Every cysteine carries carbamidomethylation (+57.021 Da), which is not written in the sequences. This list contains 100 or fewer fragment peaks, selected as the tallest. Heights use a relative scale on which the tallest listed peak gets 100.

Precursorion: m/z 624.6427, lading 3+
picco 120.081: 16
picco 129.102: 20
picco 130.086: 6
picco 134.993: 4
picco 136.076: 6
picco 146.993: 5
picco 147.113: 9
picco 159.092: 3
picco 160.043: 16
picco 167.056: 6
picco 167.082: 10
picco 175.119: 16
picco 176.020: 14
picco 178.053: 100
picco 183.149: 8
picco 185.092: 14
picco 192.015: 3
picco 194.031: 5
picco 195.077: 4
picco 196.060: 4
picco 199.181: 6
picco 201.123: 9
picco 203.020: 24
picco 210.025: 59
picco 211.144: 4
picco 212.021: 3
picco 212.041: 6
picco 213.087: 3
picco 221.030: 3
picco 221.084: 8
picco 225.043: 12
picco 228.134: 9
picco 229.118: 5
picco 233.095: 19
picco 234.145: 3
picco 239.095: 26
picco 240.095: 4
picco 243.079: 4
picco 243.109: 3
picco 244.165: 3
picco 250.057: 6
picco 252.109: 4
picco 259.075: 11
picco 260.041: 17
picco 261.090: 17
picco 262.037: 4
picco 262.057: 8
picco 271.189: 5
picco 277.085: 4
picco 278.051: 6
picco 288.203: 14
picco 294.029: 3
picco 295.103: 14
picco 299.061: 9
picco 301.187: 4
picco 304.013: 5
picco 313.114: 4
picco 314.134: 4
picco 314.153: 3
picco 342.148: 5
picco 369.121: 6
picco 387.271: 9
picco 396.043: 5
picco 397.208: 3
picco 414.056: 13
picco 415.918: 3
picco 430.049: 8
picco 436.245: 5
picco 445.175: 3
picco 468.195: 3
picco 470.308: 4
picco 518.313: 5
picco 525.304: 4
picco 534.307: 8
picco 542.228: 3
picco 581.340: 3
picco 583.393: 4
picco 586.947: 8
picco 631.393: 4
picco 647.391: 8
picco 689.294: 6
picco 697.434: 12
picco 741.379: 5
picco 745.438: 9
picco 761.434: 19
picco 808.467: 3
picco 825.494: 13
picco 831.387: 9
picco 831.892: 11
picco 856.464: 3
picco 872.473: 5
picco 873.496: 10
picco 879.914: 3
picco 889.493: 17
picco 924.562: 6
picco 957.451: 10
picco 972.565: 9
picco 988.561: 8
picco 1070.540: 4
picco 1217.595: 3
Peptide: IPPSEMFLSETDKYSK
Confidence: probable
Mods: none
Precursor mass error: +2.1 ppm
Backbone bonds with an ion: 10 of 15
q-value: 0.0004
Residues whose order the peaks leave open: P3-M6, S9-E10, T11-D12
Assigned peaks: 120.081 = immonium F, 129.102 = y1-18, 130.086 = y1-17, 136.076 = immonium Y, 147.113 = y1, 183.149 = a2, 211.144 = b2, 234.145 = y2, 397.208 = y3, 525.304 = y4, 586.947 = y15^3, 741.379 = y6, 831.387 = y14^2, 831.892 = y14^2 iso1, 879.914 = y15^2, 957.451 = y8, 1070.540 = y9, 1217.595 = y10
Probably mixed in: EMVQNLM(ox)VLR, charge 2, m/z 624.83; its peaks: 175.119 = y1, 261.090 = b2, 288.203 = y2, 387.271 = y3, 534.307 = y4, 647.391 = y5, 761.434 = y6, 889.493 = y7, 988.561 = y8

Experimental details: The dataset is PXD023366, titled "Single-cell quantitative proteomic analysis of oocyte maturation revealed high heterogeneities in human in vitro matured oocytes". Species: Homo sapiens. Conditions of this sample: material: oocyte (single cell); time: metaphase II; treatment: in vivo maturation. Proteolysis was carried out with trypsin. The fragmentation method was HCD, and the measurements were made on Q Exactive HF.